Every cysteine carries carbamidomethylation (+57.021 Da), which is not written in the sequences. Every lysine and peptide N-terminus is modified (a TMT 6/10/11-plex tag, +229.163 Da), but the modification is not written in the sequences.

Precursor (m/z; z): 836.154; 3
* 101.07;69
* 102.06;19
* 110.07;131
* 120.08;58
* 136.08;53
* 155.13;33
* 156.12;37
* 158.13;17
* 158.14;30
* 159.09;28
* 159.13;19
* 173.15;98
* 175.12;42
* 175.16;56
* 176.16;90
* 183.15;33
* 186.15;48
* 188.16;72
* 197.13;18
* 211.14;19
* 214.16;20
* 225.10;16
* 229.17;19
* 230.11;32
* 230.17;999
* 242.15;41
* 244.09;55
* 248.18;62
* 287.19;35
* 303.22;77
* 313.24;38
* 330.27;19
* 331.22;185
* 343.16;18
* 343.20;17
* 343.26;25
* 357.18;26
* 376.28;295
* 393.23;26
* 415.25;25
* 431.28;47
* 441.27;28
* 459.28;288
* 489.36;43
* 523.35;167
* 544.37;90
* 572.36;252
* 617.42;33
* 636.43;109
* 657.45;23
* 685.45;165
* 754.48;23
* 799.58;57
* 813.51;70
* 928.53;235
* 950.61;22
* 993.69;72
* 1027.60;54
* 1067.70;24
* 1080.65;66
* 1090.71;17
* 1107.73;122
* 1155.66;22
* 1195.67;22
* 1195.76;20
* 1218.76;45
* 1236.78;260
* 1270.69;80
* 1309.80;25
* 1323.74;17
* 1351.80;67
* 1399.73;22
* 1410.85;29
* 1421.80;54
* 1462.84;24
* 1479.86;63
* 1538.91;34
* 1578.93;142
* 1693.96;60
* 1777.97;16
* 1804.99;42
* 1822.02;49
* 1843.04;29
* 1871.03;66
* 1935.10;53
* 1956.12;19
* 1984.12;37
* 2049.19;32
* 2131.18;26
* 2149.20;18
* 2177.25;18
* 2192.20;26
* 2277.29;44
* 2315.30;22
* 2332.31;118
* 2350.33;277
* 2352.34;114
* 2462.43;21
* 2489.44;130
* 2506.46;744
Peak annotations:
m/z 376.28: y1 +K
m/z 523.35: y2 +F
m/z 636.43: y3 +L
m/z 993.69: y4 +K
m/z 1107.73: y5 +N
m/z 1236.78: y6 +E
m/z 1351.80: y7 +D
m/z 1479.86: y8 +Q
m/z 1578.93: y9 +V
m/z 1693.96: y10 +D
m/z 1822.02: y11 +Q
m/z 1935.10: y12 +L
m/z 331.22: b1 +T
m/z 459.28: b2 +Q
m/z 572.36: b3 +L
m/z 685.45: b4 +L
m/z 813.51: b5 +Q
m/z 928.53: b6 +D
m/z 1027.60: b7 +V
m/z 1155.66: b8 +Q
m/z 1270.69: b9 +D
m/z 1399.73: b10 +E
m/z 1871.03: b12 +NK
m/z 1984.12: b13 +L
m/z 2131.18: b14 +F
m/z 1090.71: y5-NH3
m/z 1218.76: y6-H2O
m/z 1462.84: y8-NH3
m/z 1804.99: y11-NH3
m/z 441.27: b2-H2O
m/z 303.22: a1
m/z 431.28: a2
m/z 544.37: a3
m/z 657.45: a4
m/z 1843.04: a12
m/z 1956.12: a13
m/z 2506.46: precursor
m/z 214.16: internal QL-CO
m/z 242.15: internal QL
m/z 244.09: internal QD
m/z 343.16: internal QDV
m/z 357.18: internal LQD
m/z 101.07: imm(Q)
m/z 102.06: imm(E)
m/z 120.08: imm(F)
m/z 230.17: intact tag
First choice: TQLLQDVQDENKLFK (confidence 99%)
Modified residues: only the fixed ones
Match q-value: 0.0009
Protein: Kinectin (KTN1, Q86UP2)
Organism: Homo sapiens
Stretches of unproven order: none

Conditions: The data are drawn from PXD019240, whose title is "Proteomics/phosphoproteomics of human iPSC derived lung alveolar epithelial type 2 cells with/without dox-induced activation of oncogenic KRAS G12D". Sample from Homo sapiens. The sample: strain: iPSC line with NKX2-1 GFP and SFTPC tdTomato reporters; material: iPSC-derived alveolar epithelial type 2 cells; genotype: doxycycline-inducible KRAS G12D in AAVS1; extract: whole proteome; tmt mix: doxycycline vs vehicle. Enzyme used for proteolysis: trypsin. Which instrument? Q Exactive HF-X. Peaks come from MaxQuant's processed lists, in which most multiply charged fragments are given as 1+.